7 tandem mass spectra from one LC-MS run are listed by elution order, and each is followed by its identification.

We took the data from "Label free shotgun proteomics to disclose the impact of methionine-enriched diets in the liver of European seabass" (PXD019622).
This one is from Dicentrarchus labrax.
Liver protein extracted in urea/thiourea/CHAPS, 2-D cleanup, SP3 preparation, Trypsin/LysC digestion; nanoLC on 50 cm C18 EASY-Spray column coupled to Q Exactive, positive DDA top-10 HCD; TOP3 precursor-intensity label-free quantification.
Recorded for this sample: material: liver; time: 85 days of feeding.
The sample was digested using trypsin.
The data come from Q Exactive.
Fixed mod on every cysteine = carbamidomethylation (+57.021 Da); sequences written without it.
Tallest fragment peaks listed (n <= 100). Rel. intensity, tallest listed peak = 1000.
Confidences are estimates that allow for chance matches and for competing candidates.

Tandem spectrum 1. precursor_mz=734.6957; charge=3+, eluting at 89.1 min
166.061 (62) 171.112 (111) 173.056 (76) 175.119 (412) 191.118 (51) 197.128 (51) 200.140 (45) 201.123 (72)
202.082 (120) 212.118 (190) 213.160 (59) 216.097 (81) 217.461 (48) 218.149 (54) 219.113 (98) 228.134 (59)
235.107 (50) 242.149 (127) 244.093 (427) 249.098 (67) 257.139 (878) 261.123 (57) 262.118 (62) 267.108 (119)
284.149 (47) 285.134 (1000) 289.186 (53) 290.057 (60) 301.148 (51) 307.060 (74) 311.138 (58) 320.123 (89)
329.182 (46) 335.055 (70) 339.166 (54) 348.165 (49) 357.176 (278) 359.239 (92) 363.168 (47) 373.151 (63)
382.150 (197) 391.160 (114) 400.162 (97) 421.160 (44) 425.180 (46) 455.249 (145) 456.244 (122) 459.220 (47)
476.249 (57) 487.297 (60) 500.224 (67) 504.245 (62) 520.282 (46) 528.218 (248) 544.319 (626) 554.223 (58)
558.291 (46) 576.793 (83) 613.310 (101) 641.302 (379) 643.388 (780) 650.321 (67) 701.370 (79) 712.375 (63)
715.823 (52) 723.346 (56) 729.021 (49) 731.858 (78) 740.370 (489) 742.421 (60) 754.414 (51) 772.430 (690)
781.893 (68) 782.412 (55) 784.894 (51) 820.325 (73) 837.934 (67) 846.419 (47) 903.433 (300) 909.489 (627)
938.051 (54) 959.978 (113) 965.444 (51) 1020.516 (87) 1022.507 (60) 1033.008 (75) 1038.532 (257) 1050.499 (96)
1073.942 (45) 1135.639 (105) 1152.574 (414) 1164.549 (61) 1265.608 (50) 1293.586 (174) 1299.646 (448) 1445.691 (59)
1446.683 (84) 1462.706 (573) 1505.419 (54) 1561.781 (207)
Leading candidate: HFDGALVYFNEHEVGQAIR
Confidence: confident
PTMs: none; Mass error: -0.1 ppm; Measured neutral mass: 2201.065 Da
Peak labels:
| m/z | ion |
|---|---|
| 173.056 | int. DG |
| 175.119 | y1 |
| 213.160 | int. LV |
| 216.097 | int. NE-CO |
| 242.149 | int. GAL |
| 244.093 | int. NE |
| 249.098 | int. EH-H2O |
| 257.139 | a2 |
| 262.118 | int. FN |
| 267.108 | int. EH |
| 285.134 | b2 |
| 311.138 | int. YF |
| 320.123 | int. FDG |
| 357.176 | int. DGAL |
| 359.239 | y3 |
| 373.151 | int. FNE-H2O |
| 382.150 | b3-H2O |
| 391.160 | int. FNE |
| 400.162 | b3 |
| 425.180 | int. YFN |
| 455.249 | y8 2+ |
| 487.297 | y4 |
| 500.224 | a5 |
| 528.218 | b5 |
| 544.319 | y5 |
| 554.223 | int. YFNE |
| 576.793 | y10 2+ |
| 613.310 | a6 |
| 641.302 | b6 |
| 643.388 | y6 |
| 650.321 | y11 2+ |
| 712.375 | a7 |
| 715.823 | b12 2+ |
| 723.346 | y12-NH3 2+ |
| 729.021 | precursor-NH3 3+ |
| 731.858 | y12 2+ |
| 740.370 | b7 |
| 754.414 | y7-H2O |
| 772.430 | y7 |
| 837.934 | y14 2+ |
| 903.433 | b8 |
| 909.489 | y8 |
| 1020.516 | y9-H2O |
| 1022.507 | a9 |
| 1033.008 | y18 2+ |
| 1038.532 | y9 |
| 1050.499 | b9 |
| 1152.574 | y10 |
| 1164.549 | b10 |
| 1293.586 | b11 |
| 1299.646 | y11 |
| 1445.691 | y12-NH3 |
| 1446.683 | y12-NH3 isotope |
| 1462.706 | y12 |
| 1561.781 | y13 |

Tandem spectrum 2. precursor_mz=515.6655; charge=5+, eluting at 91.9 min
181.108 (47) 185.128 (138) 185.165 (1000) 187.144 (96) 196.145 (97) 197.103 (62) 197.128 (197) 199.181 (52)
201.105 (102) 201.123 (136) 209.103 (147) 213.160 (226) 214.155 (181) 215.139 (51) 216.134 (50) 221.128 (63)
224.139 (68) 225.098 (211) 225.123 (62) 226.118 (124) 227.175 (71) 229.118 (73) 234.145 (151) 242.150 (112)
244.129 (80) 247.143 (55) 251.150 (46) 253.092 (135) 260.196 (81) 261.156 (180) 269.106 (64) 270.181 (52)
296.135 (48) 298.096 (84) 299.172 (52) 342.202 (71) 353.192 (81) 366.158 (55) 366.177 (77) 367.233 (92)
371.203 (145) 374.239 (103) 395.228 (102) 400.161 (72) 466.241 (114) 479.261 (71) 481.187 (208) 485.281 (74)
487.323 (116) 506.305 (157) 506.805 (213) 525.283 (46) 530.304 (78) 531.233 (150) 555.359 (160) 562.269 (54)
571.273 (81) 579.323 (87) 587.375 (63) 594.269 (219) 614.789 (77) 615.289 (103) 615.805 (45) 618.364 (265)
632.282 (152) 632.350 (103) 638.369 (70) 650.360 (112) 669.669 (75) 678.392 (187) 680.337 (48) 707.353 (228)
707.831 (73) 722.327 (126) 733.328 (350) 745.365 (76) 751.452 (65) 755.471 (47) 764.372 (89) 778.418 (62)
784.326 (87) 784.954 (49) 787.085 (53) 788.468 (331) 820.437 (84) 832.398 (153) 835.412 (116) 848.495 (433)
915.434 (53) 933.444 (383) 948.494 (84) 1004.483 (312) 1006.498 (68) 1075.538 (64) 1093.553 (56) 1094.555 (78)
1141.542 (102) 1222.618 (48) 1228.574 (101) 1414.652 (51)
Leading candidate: IVGAPMHDLLLWSHATVTTCHSK
Confidence: confident
PTMs: only the fixed ones; Mass error: +1.1 ppm; Measured neutral mass: 2573.291 Da
Peak labels:
| m/z | ion |
|---|---|
| 185.165 | a2 |
| 213.160 | b2 |
| 216.134 | y2-H2O |
| 226.118 | int. GAP |
| 234.145 | y2 |
| 270.181 | b3 |
| 296.135 | int. SHA |
| 342.202 | int. DLL |
| 353.192 | y3-H2O |
| 366.158 | int. PMH |
| 366.177 | int. HDL |
| 371.203 | y3 |
| 479.261 | int. HDLL |
| 481.187 | int. PMHD |
| 531.233 | y4 |
| 562.269 | y10-H2O 2+ |
| 571.273 | y10 2+ |
| 594.269 | int. PMHDL |
| 614.789 | y11 2+ |
| 615.289 | y11 2+ isotope |
| 632.282 | y5 |
| 707.353 | int. PMHDLL |
| 707.831 | y12 2+ |
| 733.328 | y6 |
| 745.365 | y19 3+ |
| 764.372 | y13 2+ |
| 832.398 | y7 |
| 915.434 | y8-H2O |
| 933.444 | y8 |
| 1004.483 | y9 |
| 1093.553 | b20-H2O 2+ |
| 1141.542 | y10 |
| 1228.574 | y11 |
| 1414.652 | y12 |

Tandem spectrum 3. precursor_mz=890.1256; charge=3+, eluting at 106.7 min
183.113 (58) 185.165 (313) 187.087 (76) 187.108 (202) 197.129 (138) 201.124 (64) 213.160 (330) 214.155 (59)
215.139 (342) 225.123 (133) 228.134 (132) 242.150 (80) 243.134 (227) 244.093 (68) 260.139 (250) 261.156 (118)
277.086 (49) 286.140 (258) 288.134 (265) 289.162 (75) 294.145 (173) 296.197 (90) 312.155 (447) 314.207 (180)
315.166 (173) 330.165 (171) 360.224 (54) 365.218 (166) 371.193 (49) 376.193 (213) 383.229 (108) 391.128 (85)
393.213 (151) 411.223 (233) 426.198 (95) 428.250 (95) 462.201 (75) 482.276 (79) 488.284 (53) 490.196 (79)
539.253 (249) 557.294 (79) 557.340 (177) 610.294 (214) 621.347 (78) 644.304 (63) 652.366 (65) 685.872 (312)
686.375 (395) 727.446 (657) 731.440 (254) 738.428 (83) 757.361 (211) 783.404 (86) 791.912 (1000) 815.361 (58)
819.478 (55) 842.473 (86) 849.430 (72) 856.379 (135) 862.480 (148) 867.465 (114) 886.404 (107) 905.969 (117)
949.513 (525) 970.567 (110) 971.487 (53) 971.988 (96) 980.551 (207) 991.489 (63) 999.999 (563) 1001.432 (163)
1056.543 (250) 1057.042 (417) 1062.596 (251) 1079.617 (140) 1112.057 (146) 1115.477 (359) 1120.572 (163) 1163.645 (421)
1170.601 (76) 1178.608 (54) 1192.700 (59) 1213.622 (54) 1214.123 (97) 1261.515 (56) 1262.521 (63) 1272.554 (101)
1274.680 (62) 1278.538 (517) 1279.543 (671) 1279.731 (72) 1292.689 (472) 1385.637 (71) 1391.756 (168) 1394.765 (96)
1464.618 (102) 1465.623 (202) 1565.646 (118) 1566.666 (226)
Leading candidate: ELSVQLGMLDPDERDKDGLPLTAR
Confidence: confident
PTMs: none; Mass error: +0.4 ppm; Measured neutral mass: 2667.355 Da
Peak labels:
| m/z | ion |
|---|---|
| 215.139 | a2 |
| 225.123 | b2-H2O |
| 243.134 | b2 |
| 312.155 | b3-H2O |
| 315.166 | int. SVQ |
| 330.165 | b3 |
| 383.229 | int. PLTA |
| 411.223 | b4-H2O |
| 428.250 | int. LSVQ |
| 557.294 | b5 |
| 557.340 | y5 |
| 621.347 | y11 2+ |
| 652.366 | b6-H2O |
| 685.872 | y12 2+ |
| 686.375 | y12 2+ isotope |
| 727.446 | y7 |
| 783.404 | y14-NH3 2+ |
| 791.912 | y14 2+ |
| 842.473 | y8 |
| 849.430 | y15 2+ |
| 905.969 | y16 2+ |
| 970.567 | y9 |
| 971.487 | y17 2+ |
| 971.988 | y17 2+ isotope |
| 991.489 | y18-NH3 2+ |
| 999.999 | y18 2+ |
| 1056.543 | y19 2+ |
| 1057.042 | y19 2+ isotope |
| 1112.057 | y20-NH3 2+ |
| 1120.572 | y20 2+ |
| 1213.622 | y22 2+ |
| 1214.123 | y22 2+ isotope |
Apparently also in the isolation window: GLDVDSLVIEHIQVNK, charge 2, m/z 889.99; its peaks: y2 261.156, b3 286.140, y3 360.224, y4 488.284, y6 738.428, y7 867.465, y8 980.551, y9 1079.617, b11 1178.608, y10 1192.700, y11 1279.731, y12 1394.765

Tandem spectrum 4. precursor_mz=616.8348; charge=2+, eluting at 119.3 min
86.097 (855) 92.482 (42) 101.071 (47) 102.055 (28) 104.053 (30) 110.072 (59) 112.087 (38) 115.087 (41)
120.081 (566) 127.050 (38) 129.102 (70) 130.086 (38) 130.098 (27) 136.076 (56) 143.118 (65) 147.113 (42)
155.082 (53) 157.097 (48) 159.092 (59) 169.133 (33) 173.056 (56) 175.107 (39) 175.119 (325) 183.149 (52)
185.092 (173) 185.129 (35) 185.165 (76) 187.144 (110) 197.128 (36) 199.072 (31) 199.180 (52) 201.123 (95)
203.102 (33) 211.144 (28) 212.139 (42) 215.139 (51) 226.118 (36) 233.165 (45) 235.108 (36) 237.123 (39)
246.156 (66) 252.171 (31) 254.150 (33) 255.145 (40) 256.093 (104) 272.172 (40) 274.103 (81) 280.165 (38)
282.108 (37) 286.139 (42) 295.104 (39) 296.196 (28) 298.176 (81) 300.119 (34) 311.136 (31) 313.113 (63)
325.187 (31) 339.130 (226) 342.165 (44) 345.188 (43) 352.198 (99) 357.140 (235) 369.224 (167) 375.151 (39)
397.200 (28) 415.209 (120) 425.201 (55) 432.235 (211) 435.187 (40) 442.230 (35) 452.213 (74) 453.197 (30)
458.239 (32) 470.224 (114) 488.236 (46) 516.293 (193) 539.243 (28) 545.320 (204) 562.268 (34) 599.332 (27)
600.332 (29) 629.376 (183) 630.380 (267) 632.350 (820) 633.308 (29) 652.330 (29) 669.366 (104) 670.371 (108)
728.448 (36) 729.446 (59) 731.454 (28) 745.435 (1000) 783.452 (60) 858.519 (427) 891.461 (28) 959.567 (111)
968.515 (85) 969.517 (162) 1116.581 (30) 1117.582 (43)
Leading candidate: GDTTLLSIWAR
Confidence: confident
PTMs: none; Mass error: -0.8 ppm; Measured neutral mass: 1231.655 Da
Peak labels:
| m/z | ion |
|---|---|
| 86.097 | Imm-L/I |
| 112.087 | Imm-R-NH3 |
| 159.092 | Imm-W |
| 173.056 | b2 |
| 175.107 | int. TT-CO |
| 175.119 | y1 |
| 185.092 | int. TT-H2O |
| 187.144 | int. TL-CO |
| 197.128 | int. TL-H2O |
| 201.123 | int. LS |
| 203.102 | int. TT |
| 215.139 | int. TL |
| 246.156 | y2 |
| 256.093 | b3-H2O |
| 274.103 | b3 |
| 357.140 | b4-H2O |
| 375.151 | b4 |
| 415.209 | y3-NH3 |
| 432.235 | y3 |
| 458.239 | int. SIWA |
| 470.224 | b5-H2O |
| 488.236 | b5 |
| 545.320 | y4 |
| 632.350 | y5 |
| 745.435 | y6 |
| 858.519 | y7 |
| 959.567 | y8 |

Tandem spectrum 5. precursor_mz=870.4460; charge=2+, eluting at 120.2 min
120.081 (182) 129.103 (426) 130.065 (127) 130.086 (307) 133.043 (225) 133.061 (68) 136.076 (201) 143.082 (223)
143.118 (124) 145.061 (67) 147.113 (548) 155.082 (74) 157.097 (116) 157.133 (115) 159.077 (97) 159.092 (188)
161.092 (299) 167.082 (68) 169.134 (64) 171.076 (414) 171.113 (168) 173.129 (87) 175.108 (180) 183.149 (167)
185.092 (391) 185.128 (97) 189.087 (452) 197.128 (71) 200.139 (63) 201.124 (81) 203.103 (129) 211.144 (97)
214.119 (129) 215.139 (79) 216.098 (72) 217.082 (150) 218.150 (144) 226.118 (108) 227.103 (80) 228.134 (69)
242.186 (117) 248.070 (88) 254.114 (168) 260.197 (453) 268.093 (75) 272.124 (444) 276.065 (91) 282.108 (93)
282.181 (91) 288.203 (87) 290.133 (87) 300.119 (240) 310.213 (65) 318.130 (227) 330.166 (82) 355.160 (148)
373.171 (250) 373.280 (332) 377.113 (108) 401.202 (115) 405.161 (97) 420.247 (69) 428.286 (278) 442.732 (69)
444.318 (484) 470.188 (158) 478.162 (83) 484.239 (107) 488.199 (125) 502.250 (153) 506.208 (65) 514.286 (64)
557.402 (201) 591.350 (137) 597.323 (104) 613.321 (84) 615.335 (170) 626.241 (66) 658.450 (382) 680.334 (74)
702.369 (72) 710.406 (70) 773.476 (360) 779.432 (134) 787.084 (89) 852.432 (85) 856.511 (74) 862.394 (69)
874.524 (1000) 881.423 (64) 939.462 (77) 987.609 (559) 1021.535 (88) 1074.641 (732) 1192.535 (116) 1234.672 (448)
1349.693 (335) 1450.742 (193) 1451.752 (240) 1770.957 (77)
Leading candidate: TSTTDCSLTDTLALLK
Confidence: probable
PTMs: only the fixed ones; Mass error: +6.6 ppm; Measured neutral mass: 1738.877 Da
Peak labels:
| m/z | ion |
|---|---|
| 129.103 | y1-H2O |
| 130.086 | y1-NH3 |
| 133.043 | Imm-C(cam) |
| 147.113 | y1 |
| 157.133 | int. LA-CO |
| 161.092 | a2 |
| 171.076 | b2-H2O |
| 173.129 | int. SL-CO |
| 175.108 | int. TT-CO |
| 185.092 | int. TT-H2O |
| 185.128 | int. LA |
| 189.087 | b2 |
| 197.128 | int. LT-H2O |
| 201.124 | int. SL |
| 203.103 | int. TT |
| 215.139 | int. LT |
| 217.082 | int. TD |
| 242.186 | y2-H2O |
| 248.070 | int. CS |
| 260.197 | y2 |
| 272.124 | b3-H2O |
| 276.065 | int. DC |
| 290.133 | b3 |
| 300.119 | int. TTD-H2O |
| 318.130 | int. TTD |
| 330.166 | int. LTD |
| 373.171 | b4-H2O |
| 373.280 | y3 |
| 377.113 | int. TDC |
| 401.202 | int. DTLA |
| 405.161 | int. STTD |
| 444.318 | y4 |
| 478.162 | int. TTDC |
| 488.199 | b5-H2O |
| 506.208 | b5 |
| 557.402 | y5 |
| 658.450 | y6 |
| 773.476 | y7 |
| 856.511 | y8-H2O |
| 874.524 | y8 |
| 987.609 | y9 |
| 1074.641 | y10 |
| 1234.672 | y11 |
| 1349.693 | y12 |
| 1450.742 | y13 |
| 1451.752 | y13 isotope |

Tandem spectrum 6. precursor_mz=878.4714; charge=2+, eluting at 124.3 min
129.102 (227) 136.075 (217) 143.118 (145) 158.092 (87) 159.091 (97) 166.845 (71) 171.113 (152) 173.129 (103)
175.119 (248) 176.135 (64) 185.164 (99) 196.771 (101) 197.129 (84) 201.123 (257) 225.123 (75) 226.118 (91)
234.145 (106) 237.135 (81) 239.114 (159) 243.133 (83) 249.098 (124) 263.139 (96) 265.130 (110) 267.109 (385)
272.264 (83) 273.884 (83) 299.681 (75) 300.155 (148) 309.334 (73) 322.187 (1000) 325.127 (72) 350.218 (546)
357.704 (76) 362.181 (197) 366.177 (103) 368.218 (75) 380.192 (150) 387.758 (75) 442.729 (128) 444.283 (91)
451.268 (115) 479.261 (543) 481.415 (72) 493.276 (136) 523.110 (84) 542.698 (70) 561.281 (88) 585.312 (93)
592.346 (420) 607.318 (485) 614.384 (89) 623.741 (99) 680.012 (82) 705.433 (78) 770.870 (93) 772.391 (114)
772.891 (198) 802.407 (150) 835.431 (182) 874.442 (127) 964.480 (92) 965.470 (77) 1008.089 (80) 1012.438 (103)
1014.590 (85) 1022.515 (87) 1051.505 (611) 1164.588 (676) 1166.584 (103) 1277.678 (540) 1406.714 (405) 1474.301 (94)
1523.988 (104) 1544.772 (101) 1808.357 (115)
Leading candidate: IVHEILSELDLGDFR
Confidence: confident
PTMs: none; Mass error: +4.5 ppm; Measured neutral mass: 1754.928 Da
Peak labels:
| m/z | ion |
|---|---|
| 143.118 | int. LG-CO |
| 158.092 | y1-NH3 |
| 171.113 | int. LG |
| 173.129 | int. LS-CO |
| 175.119 | y1 |
| 185.164 | a2 |
| 201.123 | int. LS |
| 225.123 | int. EI-H2O |
| 237.135 | int. VH |
| 239.114 | int. HE-CO |
| 243.133 | int. EI |
| 249.098 | int. HE-H2O |
| 267.109 | int. HE |
| 322.187 | y2 |
| 350.218 | b3 |
| 362.181 | int. HEI-H2O |
| 366.177 | int. VHE |
| 380.192 | int. HEI |
| 451.268 | a4 |
| 479.261 | b4 |
| 493.276 | int. HEIL |
| 592.346 | b5 |
| 607.318 | y5 |
| 705.433 | b6 |
| 772.391 | y13 2+ |
| 772.891 | y13 2+ isotope |
| 835.431 | y7 |
| 964.480 | y8 |
| 1051.505 | y9 |
| 1164.588 | y10 |
| 1277.678 | y11 |
| 1406.714 | y12 |

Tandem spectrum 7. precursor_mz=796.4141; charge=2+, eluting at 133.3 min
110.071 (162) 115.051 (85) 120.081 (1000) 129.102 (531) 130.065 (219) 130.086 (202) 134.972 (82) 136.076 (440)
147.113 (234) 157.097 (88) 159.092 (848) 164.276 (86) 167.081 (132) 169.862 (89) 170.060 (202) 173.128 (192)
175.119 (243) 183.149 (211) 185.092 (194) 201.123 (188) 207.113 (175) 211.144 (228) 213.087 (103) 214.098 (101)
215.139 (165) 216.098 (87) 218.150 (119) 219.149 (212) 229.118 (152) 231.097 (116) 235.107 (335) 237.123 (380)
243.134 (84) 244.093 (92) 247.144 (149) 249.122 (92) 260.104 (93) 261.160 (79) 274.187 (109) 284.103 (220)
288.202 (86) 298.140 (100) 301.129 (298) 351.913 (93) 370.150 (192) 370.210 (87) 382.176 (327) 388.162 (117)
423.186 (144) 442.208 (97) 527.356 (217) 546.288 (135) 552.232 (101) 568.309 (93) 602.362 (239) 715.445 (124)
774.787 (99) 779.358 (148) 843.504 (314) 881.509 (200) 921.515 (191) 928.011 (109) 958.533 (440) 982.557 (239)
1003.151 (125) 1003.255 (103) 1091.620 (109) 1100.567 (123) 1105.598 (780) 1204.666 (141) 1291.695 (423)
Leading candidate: WNSVFDQLTQVVR
Confidence: confident
PTMs: none; Mass error: -1.1 ppm; Measured neutral mass: 1590.814 Da
Peak labels:
| m/z | ion |
|---|---|
| 120.081 | Imm-F |
| 159.092 | Imm-W |
| 175.119 | y1 |
| 274.187 | y2 |
| 284.103 | b2-NH3 |
| 301.129 | b2 |
| 370.150 | b3-H2O |
| 388.162 | b3 |
| 602.362 | y5 |
| 715.445 | y6 |
| 843.504 | y7 |
| 958.533 | y8 |
| 1105.598 | y9 |
| 1204.666 | y10 |
| 1291.695 | y11 |